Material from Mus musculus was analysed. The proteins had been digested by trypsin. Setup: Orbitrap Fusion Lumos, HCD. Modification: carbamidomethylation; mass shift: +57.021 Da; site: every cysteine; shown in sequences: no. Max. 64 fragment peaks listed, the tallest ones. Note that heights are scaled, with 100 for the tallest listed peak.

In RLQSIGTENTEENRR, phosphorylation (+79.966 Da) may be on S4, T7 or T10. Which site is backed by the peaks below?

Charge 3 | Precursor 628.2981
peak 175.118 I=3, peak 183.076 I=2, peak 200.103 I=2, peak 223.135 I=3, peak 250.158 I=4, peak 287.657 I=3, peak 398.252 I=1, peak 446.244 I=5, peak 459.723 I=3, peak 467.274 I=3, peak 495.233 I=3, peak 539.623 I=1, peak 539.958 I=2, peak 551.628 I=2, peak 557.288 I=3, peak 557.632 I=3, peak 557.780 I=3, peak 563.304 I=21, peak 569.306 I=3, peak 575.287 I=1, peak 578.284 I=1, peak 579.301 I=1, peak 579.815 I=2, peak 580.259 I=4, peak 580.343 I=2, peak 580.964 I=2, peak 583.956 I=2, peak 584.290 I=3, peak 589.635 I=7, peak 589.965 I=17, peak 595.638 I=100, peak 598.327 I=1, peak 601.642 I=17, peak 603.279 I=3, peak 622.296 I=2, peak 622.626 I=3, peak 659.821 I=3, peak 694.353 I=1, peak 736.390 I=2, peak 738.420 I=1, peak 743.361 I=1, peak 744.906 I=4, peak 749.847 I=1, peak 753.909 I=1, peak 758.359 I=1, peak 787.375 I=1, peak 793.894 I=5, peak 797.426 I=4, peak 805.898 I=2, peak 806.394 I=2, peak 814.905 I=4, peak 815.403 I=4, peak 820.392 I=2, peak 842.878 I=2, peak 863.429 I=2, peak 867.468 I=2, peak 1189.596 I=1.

It sits on S4: RLQS[Phospho]IGTENTEENRR. With the modification on S4 there is a fit to y10(2+) at 603.279 and y11(2+) at 659.821; with it on T7 there is not. Supporting ion data: y7(2+) at 459.723, y10(2+) at 603.279 and y11(2+) at 659.821. Fit: S4, not T10.

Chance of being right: 0.99
Ion assignments:
175.118 → y1
223.135 → y3(2+)
287.657 → y4(2+)
459.723 → y7(2+)
603.279 → y10(2+)
659.821 → y11(2+)
398.252 → b3
787.375 → y6-17
758.359 → y13-98(2+)
814.905 → y14-98(2+)
467.274 → b4-98
738.420 → b7-98
867.468 → b8-98
805.898 → b14-98(2+)
595.638 → p-98(3+)
622.296 → p-18(3+)
622.626 → p-17(3+)
806.394 → b14-98(2+) 13C
815.403 → y14-98(2+) 13C